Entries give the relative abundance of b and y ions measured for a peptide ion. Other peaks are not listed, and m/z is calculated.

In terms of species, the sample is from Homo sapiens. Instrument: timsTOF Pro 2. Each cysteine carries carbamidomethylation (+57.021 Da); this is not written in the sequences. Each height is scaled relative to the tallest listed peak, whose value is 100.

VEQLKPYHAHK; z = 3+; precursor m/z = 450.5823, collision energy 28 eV
440.743 -- 100.0 [y7 2+]
625.836 -- 68.6 [y10 2+]
752.384 -- 26.4 [y6]
880.479 -- 44.4 [y7]
1121.621 -- 11.8 [y9]

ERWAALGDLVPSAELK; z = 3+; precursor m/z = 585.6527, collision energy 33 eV
392.709 -- 67.4 [b7 2+]
543.267 -- 65.1 [b4]
547.309 -- 68.2 [y5]
571.327 -- 84.1 [y11 2+]
644.361 -- 100.0 [y6]
735.404 -- 40.9 [y14 2+]
743.430 -- 75.8 [y7]
899.437 -- 32.6 [b8]
971.541 -- 41.7 [y9]
1012.521 -- 39.4 [b9]
1469.800 -- 6.8 [y14]

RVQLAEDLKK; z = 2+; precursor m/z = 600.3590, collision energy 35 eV
275.208 -- 68.1 [y2]
384.235 -- 79.9 [b3]
388.292 -- 34.3 [y3]
497.319 -- 46.6 [b4]
503.319 -- 48.5 [y4]
632.361 -- 88.2 [y5]
697.399 -- 29.9 [b6]
703.398 -- 27.0 [y6]
812.426 -- 100.0 [b7]
816.483 -- 25.5 [y7]
925.510 -- 78.9 [b8]
1053.605 -- 51.0 [b9]

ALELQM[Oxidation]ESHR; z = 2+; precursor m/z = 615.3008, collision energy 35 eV
314.171 -- 79.2 [b3]
399.210 -- 100.0 [y3]
528.253 -- 50.0 [y4]
675.288 -- 69.8 [y5]
803.346 -- 63.5 [y6]
916.431 -- 75.0 [y7]
1045.473 -- 68.8 [y8]